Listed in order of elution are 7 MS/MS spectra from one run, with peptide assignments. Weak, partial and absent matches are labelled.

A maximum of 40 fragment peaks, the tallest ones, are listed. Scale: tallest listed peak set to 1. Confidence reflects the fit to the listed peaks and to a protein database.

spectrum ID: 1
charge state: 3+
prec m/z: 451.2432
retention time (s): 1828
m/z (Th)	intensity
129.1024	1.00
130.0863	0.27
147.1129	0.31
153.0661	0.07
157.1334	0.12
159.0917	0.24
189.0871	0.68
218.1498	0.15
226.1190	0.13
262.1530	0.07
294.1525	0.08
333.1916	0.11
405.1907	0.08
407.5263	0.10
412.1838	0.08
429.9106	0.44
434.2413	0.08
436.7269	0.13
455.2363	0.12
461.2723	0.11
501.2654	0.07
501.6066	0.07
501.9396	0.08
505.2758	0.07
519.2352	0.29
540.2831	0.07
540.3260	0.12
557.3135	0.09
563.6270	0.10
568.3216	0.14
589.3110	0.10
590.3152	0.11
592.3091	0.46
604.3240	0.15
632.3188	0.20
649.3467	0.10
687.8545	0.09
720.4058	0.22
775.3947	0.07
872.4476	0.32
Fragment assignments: 147.11 (y1) | 333.19 (y2) | 434.24 (y3) | 505.28 (y4) | 592.31 (y5) | 720.41 (y6) | 405.19 (b3) | 519.24 (b4) | 632.32 (b5) | 129.10 (y1-H2O) | 130.09 (y1-NH3) | 589.31 (y10-H2O++) | 455.24 (b4-CH4SO) | 568.32 (b5-CH4SO) | 501.27 (b9-H2O++) | 604.32 (a5) | 429.91 (prec-CH4SO+++) | 159.09 (imm W)
Best match: RTM[Oxidation]NIKSATWK (prob. 99%)
Mods: oxidation on M3
Calculated mass: 1350.7078 Da
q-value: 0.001

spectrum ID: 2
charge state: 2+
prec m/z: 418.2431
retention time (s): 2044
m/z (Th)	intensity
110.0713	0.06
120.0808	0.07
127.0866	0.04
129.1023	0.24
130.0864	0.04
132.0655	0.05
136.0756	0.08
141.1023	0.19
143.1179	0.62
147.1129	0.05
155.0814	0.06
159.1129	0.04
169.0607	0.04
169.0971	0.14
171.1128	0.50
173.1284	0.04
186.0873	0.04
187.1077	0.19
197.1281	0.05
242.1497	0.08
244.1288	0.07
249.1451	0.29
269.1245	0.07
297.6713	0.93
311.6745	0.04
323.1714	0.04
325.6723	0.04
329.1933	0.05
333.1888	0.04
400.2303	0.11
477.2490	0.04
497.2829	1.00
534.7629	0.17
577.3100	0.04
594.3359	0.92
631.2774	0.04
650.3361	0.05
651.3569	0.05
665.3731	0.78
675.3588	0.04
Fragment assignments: 329.19 (y3) | 400.23 (y4) | 497.28 (y5) | 249.15 (y5++) | 594.34 (y6) | 297.67 (y6++) | 665.37 (y7) | 333.19 (y7++) | 171.11 (b2) | 242.15 (b3) | 577.31 (y6-NH3) | 143.12 (a2) | 127.09 (int(GP-CO)) | 141.10 (int(AP-CO)) | 155.08 (int(GP)) | 169.10 (int(AP)) | 323.17 (int(PPAG))
Best match: AVAPPAGPR (prob. 70%); else AVAPPAGRP (prob. 30%)

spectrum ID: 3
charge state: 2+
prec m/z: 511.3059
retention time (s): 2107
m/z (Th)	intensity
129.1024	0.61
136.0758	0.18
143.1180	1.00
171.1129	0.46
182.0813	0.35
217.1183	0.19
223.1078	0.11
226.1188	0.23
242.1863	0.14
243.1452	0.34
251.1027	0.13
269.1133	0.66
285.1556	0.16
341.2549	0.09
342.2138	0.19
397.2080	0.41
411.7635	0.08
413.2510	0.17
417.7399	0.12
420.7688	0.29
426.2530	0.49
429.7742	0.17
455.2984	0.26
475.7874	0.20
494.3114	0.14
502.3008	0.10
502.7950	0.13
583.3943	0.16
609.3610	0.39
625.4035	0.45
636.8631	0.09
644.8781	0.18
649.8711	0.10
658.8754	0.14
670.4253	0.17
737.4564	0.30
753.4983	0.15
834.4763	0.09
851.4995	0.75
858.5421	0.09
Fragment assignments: 182.08 (y1) | 269.11 (y2) | 397.21 (y3) | 609.36 (y5) | 737.46 (y6) | 851.50 (y7) | 426.25 (y7++) | 475.79 (y8++) | 171.11 (b2) | 285.16 (b3) | 413.25 (b4) | 625.40 (b6) | 753.50 (b7) | 420.77 (b8++) | 251.10 (y2-H2O) | 834.48 (y7-NH3) | 417.74 (y7-NH3++) | 494.31 (b5-H2O) | 411.76 (b8-H2O++) | 143.12 (a2) | 502.30 (prec-H2O++) | 502.80 (prec-NH3++) | 242.19 (int(IK)) | 243.15 (int(NK)) | 341.25 (int(KVI)) | 342.21 (int(VNK)) | 455.30 (int(NKVI)) | 136.08 (imm Y)
Best match: AVNKVIKSY (prob. 99%)
Mods: none
Calculated mass: 1020.5968 Da
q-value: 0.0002

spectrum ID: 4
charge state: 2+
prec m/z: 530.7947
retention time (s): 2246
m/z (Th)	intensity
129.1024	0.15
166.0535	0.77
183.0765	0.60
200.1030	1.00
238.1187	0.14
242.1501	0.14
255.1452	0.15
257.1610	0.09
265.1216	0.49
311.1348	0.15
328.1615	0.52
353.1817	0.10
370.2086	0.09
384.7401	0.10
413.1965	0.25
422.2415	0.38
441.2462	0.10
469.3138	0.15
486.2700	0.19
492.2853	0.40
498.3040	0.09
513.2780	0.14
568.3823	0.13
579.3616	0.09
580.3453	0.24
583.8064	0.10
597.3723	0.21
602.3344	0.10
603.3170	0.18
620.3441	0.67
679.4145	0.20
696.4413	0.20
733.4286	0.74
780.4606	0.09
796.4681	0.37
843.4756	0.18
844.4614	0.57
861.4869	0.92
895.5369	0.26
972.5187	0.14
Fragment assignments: 166.05 (y1) | 265.12 (y2) | 492.29 (y4) | 620.34 (y5) | 733.43 (y6) | 861.49 (y7) | 200.10 (b2) | 328.16 (b3) | 441.25 (b4) | 796.47 (b7) | 895.54 (b8) | 603.32 (y5-NH3) | 844.46 (y7-NH3) | 972.52 (y8-NH3) | 183.08 (b2-NH3) | 311.13 (b3-NH3) | 242.15 (int(QI)) | 257.16 (int(QK)) | 370.21 (int(QQI)) | 469.31 (int(IQKV)) | 498.30 (int(QIQK))
Best match: AQQIQKVVM[Oxidation] (prob. 99%)
Mods: oxidation on M9
Calculated mass: 1059.5747 Da
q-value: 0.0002

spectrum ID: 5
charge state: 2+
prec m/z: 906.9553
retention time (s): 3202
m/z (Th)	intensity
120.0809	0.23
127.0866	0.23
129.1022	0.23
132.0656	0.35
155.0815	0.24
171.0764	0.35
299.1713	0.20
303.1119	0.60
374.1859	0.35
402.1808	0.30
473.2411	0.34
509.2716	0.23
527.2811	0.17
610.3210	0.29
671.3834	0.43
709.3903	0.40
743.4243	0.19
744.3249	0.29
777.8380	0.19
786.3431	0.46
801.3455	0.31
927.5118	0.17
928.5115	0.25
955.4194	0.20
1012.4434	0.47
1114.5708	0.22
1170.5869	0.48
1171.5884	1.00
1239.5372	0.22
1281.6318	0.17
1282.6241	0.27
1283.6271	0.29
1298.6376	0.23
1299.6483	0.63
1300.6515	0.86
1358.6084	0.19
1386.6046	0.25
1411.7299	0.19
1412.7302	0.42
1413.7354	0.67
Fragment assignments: 671.38 (y6) | 1170.59 (y12) | 1298.64 (y13) | 1411.73 (y14) | 303.11 (b3) | 402.18 (b4) | 299.17 (y3-H2O) | 374.19 (a4)
Best match: MGNVLQGGEGQAPTRQAV (prob. 90%)
Mods: none
Calculated mass: 1811.8948 Da
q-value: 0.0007

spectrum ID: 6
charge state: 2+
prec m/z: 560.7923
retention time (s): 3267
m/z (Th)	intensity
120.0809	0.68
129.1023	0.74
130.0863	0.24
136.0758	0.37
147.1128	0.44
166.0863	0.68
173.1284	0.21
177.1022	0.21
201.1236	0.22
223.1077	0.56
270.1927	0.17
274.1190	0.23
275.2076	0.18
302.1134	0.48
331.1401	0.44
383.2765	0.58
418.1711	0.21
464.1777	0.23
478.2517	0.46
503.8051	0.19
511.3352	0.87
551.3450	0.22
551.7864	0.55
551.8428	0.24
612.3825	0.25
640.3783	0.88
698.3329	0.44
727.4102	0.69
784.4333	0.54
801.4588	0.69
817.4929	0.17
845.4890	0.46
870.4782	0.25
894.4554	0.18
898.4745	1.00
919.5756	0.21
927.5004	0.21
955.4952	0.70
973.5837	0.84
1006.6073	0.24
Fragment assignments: 166.09 (y1) | 223.11 (y2) | 270.19 (b2) | 383.28 (b3) | 511.34 (b4) | 640.38 (b5) | 727.41 (b6) | 784.43 (b7) | 898.47 (b8) | 955.50 (b9) | 478.25 (b9++) | 464.18 (y5-NH3) | 612.38 (a5) | 870.48 (a8) | 927.50 (a9) | 551.79 (prec-H2O++) | 120.08 (imm F)
Best match: RLLQESGNGF (prob. 99%)
Mods: none
Calculated mass: 1119.5673 Da
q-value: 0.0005
Probably co-isolated: LSFDRILKK (2+, m/z 560.35): 147.11 (y1) | 201.12 (b2) | 275.21 (y2) | 845.49 (b7) | 919.58 (y7) | 973.58 (b8) | 1006.61 (y8)

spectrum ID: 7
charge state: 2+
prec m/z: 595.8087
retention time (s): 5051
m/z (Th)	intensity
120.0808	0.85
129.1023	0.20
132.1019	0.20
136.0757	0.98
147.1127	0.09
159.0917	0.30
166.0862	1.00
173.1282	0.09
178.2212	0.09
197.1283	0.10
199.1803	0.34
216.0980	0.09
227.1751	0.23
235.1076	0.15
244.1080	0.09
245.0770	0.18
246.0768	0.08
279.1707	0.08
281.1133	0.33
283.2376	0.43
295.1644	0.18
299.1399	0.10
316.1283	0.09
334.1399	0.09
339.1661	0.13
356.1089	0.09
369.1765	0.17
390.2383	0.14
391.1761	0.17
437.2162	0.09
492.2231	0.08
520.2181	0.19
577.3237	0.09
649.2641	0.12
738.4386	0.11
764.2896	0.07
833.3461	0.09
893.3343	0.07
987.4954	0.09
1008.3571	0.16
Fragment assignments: 132.10 (y1) | 295.16 (y2) | 227.18 (b2) | 390.24 (b3) | 199.18 (a2) | 136.08 (imm Y)
Best match: LLYYQTNYL (prob. 95%)
Mods: none
Calculated mass: 1189.6019 Da
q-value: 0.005

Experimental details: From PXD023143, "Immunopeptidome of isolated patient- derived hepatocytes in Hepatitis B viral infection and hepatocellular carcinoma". The sample under study is from Homo sapiens. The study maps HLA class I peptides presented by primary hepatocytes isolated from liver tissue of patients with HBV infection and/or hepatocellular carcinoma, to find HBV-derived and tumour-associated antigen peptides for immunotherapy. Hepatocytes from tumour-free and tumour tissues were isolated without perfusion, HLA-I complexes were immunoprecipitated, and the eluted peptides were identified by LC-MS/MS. Sample conditions: extract: HLA-I bound peptides (immunoprecipitation). Digestion protocol: none (no protease). Precursors were fragmented using HCD; instrument: Orbitrap Fusion Lumos.